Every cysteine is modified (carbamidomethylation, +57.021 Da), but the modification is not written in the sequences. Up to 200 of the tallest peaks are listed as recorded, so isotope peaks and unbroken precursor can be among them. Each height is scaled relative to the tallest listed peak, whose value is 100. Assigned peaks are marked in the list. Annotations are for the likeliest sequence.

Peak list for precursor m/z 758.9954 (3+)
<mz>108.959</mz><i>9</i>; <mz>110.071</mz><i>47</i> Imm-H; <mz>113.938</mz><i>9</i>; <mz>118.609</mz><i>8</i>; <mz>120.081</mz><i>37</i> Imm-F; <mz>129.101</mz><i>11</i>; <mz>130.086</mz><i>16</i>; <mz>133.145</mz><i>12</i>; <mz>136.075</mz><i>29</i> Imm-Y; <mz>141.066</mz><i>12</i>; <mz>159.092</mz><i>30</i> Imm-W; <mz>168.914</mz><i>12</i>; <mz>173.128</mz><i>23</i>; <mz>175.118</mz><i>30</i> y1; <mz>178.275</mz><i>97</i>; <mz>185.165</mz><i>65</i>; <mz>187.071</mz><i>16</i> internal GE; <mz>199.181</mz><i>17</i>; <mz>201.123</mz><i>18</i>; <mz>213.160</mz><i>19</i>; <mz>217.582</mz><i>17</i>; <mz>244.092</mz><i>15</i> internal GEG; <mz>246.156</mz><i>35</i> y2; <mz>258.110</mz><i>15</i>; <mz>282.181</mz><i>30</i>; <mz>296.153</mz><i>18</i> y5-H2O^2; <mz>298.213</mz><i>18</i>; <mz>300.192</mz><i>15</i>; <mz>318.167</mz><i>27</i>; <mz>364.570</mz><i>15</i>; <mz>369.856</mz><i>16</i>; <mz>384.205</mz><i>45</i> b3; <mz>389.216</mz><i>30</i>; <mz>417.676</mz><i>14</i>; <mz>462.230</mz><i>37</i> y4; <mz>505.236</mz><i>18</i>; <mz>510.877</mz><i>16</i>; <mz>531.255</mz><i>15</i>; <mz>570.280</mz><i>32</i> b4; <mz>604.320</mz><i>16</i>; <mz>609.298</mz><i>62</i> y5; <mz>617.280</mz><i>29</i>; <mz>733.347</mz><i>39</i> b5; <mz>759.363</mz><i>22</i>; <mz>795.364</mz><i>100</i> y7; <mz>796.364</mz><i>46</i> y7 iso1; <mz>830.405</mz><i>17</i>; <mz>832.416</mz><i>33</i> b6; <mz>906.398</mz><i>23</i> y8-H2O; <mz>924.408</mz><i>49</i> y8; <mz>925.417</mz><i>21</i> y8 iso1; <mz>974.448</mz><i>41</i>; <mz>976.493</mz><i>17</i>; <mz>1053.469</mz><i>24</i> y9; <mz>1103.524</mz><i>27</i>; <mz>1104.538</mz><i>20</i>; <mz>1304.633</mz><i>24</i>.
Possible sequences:
#1 FVHWYVGEGM(ox)EEGEFSEAR 0.99
Elemental formula: C102H139N25O33S
Calculated mass: 2273.9688 Da
Share of listed intensity explained: 49%
Cleavages seen: 11 of 18
Termini: one end was not made by the enzyme
Order not fixed by the main ion series: F1-H3, G7-M10, G13-E14, S16-E17

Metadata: In terms of species, the sample is from Homo sapiens. The study asks how leader and follower cell subpopulations, isolated from a collectively invading cancer cell population by image-guided selection (SaGA), communicate during cooperative invasion. Conditioned media from the two subpopulations were compared by label-free proteomics to define differences in their secreted proteins. The sample: material: conditioned medium; strain: follower subpopulation. Digested with trypsin. MS/MS on Thermo Orbitrap Fusion Lumos Tribrid, fragmentation by HCD.